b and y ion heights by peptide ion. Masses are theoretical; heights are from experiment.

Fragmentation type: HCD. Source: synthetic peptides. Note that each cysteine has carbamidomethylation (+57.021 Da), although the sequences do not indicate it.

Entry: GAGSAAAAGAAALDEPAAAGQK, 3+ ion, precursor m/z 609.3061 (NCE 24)
• 642.357 → 999 y7
• 886.427 → 559 y9
• 321.682 → 450 y7++
• 827.401 → 430 b12
• 756.363 → 250 b11
• 771.400 → 220 y8
• 999.511 → 160 y10
• 147.113 → 150 y1
• 685.326 → 150 b10
• 403.230 → 120 y4
• 557.268 → 110 b8
• 940.485 → 100 b13
• 332.193 → 90 y3
• 1184.554 → 90 b15
• 486.231 → 80 b7
• 415.194 → 70 b6
• 545.304 → 70 y6
• 571.296 → 70 y12++
• 849.426 → 70 y20++
• 443.717 → 60 y9++
• 500.259 → 60 y10++
• 129.066 → 50 b2
• 474.267 → 50 y5
• 614.289 → 50 b9
• 1055.512 → 50 b14
• 1070.548 → 50 y11
• 1212.622 → 50 y13
• 344.156 → 40 b5

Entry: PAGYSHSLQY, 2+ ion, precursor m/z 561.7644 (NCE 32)
• 350.656 → 999 b7++
• 182.081 → 759 y1
• 169.097 → 719 b2
• 813.389 → 639 b8
• 471.227 → 619 b9++
• 1025.469 → 609 y9
• 954.432 → 509 y8
• 407.198 → 500 b8++
• 700.305 → 480 b7
• 307.140 → 420 b6++
• 613.273 → 300 b6
• 310.140 → 270 y2
• 734.347 → 220 y6
• 941.448 → 220 b9
• 226.119 → 210 b3
• 647.315 → 180 y5
• 476.214 → 110 b5
• 389.182 → 80 b4

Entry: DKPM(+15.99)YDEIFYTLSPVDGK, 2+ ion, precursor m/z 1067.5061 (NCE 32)
• 515.282 → 999 y5
• 602.314 → 529 y6
• 319.161 → 450 y3
• 204.134 → 360 y2
• 1126.578 → 280 y10
• 945.945 → 220 y16++
• 816.446 → 200 y8
• 979.509 → 190 y9
• 715.398 → 150 y7
• 1008.434 → 100 b8
• 1239.662 → 90 y11
• 1483.731 → 80 y13
• 147.113 → 70 y1
• 766.308 → 70 b6
• 1368.705 → 70 y12
• 1646.795 → 70 y14
• 1155.503 → 60 b9
• 418.230 → 50 y4
• 244.129 → 40 b2
• 651.281 → 40 b5
• 710.310 → 40 b11++
• 895.350 → 40 b7
• 1318.566 → 40 b10
• 1009.993 → 30 y17++
• 1419.614 → 30 b11
• 488.217 → 20 b4
• 659.787 → 20 b10++
• 1619.730 → 20 b13
• 1793.830 → 20 y15
• 1890.883 → 20 y16

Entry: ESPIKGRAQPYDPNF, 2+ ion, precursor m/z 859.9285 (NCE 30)
• 377.182 → 999 y3
• 1342.675 → 819 b12
• 671.841 → 589 b12++
• 967.532 → 390 b9
• 752.325 → 250 y6
• 777.389 → 140 b14++
• 280.129 → 120 y2
• 1164.543 → 110 y10
• 1227.648 → 90 b11
• 492.209 → 70 y4
• 751.891 → 70 y13++
• 839.473 → 70 b8
• 614.328 → 50 b11++
• 217.082 → 40 b2
• 1292.638 → 40 y11

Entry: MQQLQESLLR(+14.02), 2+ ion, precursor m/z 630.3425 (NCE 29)
• 1000.579 → 999 y8
• 872.520 → 679 y7
• 759.436 → 639 y6
• 260.106 → 519 b2
• 631.377 → 390 y5
• 388.165 → 380 b3
• 502.335 → 250 y4
• 189.135 → 100 y1
• 501.249 → 100 b4
• 302.219 → 60 y2
• 415.303 → 60 y3
• 500.793 → 50 y8++
• 564.822 → 50 y9++
• 1128.637 → 40 y9
• 380.222 → 20 y6++
• 436.764 → 20 y7++
• 629.308 → 20 b5
• 758.350 → 20 b6

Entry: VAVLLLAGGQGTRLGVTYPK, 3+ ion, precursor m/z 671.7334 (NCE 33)
• 244.166 → 999 y2
• 759.425 → 659 y15++
• 702.883 → 629 y14++
• 815.967 → 470 y16++
• 667.365 → 450 y13++
• 171.113 → 430 b2
• 270.181 → 430 b3
• 872.509 → 260 y17++
• 383.265 → 180 b4
• 407.229 → 120 y3
• 496.349 → 120 b5
• 147.113 → 110 y1
• 922.044 → 110 y18++
• 1333.722 → 70 y13
• 638.854 → 60 y12++
• 1404.759 → 60 y14
• 508.277 → 50 y4
• 957.562 → 40 y19++
• 1276.701 → 40 y12
• 609.433 → 30 b6
• 664.366 → 30 y6
• 610.343 → 20 y11++
• 777.451 → 20 y7
• 1034.599 → 10 y9

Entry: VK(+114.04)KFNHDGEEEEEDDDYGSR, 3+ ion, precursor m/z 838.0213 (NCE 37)
• 482.236 → 999 y4
• 597.263 → 410 y5
• 827.317 → 390 y7
• 956.359 → 360 y8
• 712.290 → 310 y6
• 1085.402 → 300 y9
• 1529.551 → 190 y13
• 1214.444 → 180 y10
• 175.119 → 150 y1
• 319.172 → 150 y3
• 1343.487 → 140 y11
• 585.289 → 100 b9++
• 1085.925 → 80 y18++
• 342.214 → 60 b2

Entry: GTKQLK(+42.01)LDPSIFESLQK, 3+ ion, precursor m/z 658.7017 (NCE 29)
• 751.398 → 999 y6
• 524.787 → 839 y9++
• 1048.567 → 759 y9
• 926.531 → 619 b8
• 698.420 → 440 b6
• 864.483 → 380 y7
• 951.515 → 360 y8
• 604.330 → 280 y5
• 528.314 → 260 b5
• 475.287 → 250 y4
• 811.504 → 190 b7
• 349.713 → 170 b6++
• 1163.594 → 150 y10
• 463.769 → 120 b8++
• 147.113 → 90 y1
• 275.171 → 90 y2
• 415.230 → 90 b4
• 512.295 → 80 b9++
• 908.514 → 80 y15++
• 388.255 → 70 y3
• 1110.615 → 70 b10
• 159.076 → 60 b2
• 406.255 → 50 b7++
• 1276.678 → 50 y11
• 432.745 → 40 y7++
• 555.811 → 40 b10++
• 287.171 → 20 b3
• 376.203 → 20 y6++
• 582.301 → 20 y10++
• 1223.699 → 20 b11

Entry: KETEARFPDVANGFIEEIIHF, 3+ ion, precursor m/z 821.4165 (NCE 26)
• 303.145 → 999 y2
• 781.884 → 581 b14++
• 1080.552 → 545 b19++
• 967.468 → 472 b17++
• 537.764 → 436 b9++
• 1024.010 → 436 b18++
• 1103.052 → 436 y19++
• 622.817 → 418 b11++
• 679.839 → 418 b12++
• 900.483 → 381 y7
• 166.086 → 363 y1
• 708.349 → 363 b13++
• 1167.574 → 345 y20++
• 787.398 → 309 y6
• 587.299 → 291 b10++
• 416.229 → 254 y3
• 902.947 → 236 b16++
• 838.426 → 218 b15++
• 1104.572 → 200 y9
• 959.495 → 145 b8
• 1218.615 → 145 y10
• 658.356 → 109 y5
• 862.442 → 109 b7
• 1149.082 → 109 b20++
• 1244.627 → 109 b11
• 1047.551 → 91 y8
• 258.145 → 73 b2

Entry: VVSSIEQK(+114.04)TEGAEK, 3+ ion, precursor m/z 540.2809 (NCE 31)
• 710.849 → 999 y12++
• 199.144 → 390 b2
• 634.304 → 380 y6
• 876.442 → 280 y7
• 1133.543 → 270 y9
• 623.817 → 230 y10++
• 760.384 → 230 y13++
• 1004.501 → 210 y8
• 404.214 → 180 y4
• 533.257 → 140 y5
• 667.333 → 140 y11++
• 567.275 → 130 y9++
• 147.113 → 120 y1
• 276.155 → 70 y2
• 502.754 → 70 y8++
• 347.193 → 40 y3
• 286.176 → 30 b3
• 438.725 → 30 y7++
• 1246.627 → 20 y10
• 373.208 → 10 b4

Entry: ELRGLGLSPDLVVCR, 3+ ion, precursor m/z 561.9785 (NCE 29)
• 429.729 → 999 y7++
• 826.478 → 989 b8
• 434.218 → 899 y3
• 533.286 → 829 y4
• 858.450 → 689 y7
• 646.370 → 629 y5
• 761.397 → 559 y6
• 739.446 → 539 b7
• 1038.558 → 280 b10
• 626.362 → 220 b6
• 335.150 → 170 y2
• 473.245 → 110 y8++
• 175.119 → 80 y1
• 945.482 → 70 y8
• 1151.642 → 70 b11
• 413.743 → 60 b8++
• 519.783 → 60 b10++
• 569.341 → 60 b5
• 576.325 → 50 b11++
• 399.235 → 40 b3
• 267.147 → 20 y4++
• 462.269 → 20 b9++
• 243.134 → 10 b2

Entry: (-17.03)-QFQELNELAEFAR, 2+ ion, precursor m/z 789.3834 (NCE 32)
• 387.166 → 999 b3
• 949.474 → 869 y8
• 516.209 → 669 b4
• 593.304 → 500 y5
• 706.388 → 380 y6
• 1062.558 → 350 y9
• 835.431 → 320 y7
• 393.224 → 310 y3
• 522.267 → 300 y4
• 872.378 → 270 b7
• 259.108 → 210 b2
• 1191.600 → 200 y10
• 175.119 → 140 y1
• 246.156 → 140 y2
• 629.293 → 120 b5
• 743.336 → 20 b6

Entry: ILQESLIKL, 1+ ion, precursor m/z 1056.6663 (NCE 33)
• 571.309 → 999 b5
• 684.393 → 666 b6
• 260.197 → 520 y2
• 355.234 → 500 b3
• 484.277 → 406 b4
• 227.175 → 312 b2
• 573.397 → 270 y5
• 943.582 → 260 y8
• 830.498 → 166 y7
• 797.477 → 156 b7
• 373.281 → 146 y3
• 486.365 → 125 y4
• 702.440 → 114 y6

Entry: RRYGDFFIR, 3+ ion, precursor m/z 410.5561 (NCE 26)
• 324.664 → 999 b5++
• 582.340 → 450 y4
• 471.733 → 310 b7++
• 435.271 → 250 y3
• 175.119 → 240 y1
• 528.275 → 210 b8++
• 288.203 → 170 y2
• 398.198 → 110 b6++
• 537.280 → 90 y8++
• 157.108 → 40 b2++
• 291.674 → 40 y4++
• 218.139 → 30 y3++
• 267.151 → 30 b4++
• 697.367 → 20 y5
• 754.388 → 20 y6
• 917.452 → 20 y7
• 238.640 → 10 b3++